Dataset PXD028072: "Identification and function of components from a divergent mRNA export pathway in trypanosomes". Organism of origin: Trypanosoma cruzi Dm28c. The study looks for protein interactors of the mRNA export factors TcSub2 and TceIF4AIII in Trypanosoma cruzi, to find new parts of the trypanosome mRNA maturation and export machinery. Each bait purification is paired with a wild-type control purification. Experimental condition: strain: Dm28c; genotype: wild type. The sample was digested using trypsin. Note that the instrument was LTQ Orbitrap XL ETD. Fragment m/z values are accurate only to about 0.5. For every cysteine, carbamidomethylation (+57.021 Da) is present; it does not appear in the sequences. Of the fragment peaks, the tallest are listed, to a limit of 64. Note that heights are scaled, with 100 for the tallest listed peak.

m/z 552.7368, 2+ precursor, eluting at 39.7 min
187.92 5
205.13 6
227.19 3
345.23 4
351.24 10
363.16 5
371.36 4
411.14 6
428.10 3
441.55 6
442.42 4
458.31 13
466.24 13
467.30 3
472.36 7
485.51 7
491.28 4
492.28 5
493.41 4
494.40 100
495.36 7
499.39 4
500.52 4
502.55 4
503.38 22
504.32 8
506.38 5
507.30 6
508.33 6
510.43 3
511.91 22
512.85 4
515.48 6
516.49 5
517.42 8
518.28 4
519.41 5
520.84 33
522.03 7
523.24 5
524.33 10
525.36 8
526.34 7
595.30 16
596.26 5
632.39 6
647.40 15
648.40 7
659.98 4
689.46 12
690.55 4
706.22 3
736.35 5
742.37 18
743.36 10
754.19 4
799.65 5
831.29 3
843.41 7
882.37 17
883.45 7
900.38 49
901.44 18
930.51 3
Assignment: GM(+15.99)GTFEDGFK
Estimated probability: 99%
Modified residues: oxidation on M2; Chemical formula: C48H69N11O17S; Theoretical neutral mass: 1103.4594 Da; Bonds covered: 7 of 9; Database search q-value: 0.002; Order taken from the database: G8-K10
Fragment ions: 900.38 is y8+ | 901.44 is y8+ isotope | 742.37 is y6+ | 882.37 is y8-H2O+ | 595.30 is y5+ | 466.24 is y4+ | 524.33 is y9++ | 743.36 is y6+ isotope | 351.24 is y3+ | 843.41 is y7+ | 205.13 is b2+ | 736.35 is b7-H2O+ | 596.26 is y5+ isotope | 492.28 is b5-H2O+ | 363.16 is b4+ | 345.23 is b4-H2O+ | 467.30 is y4+ isotope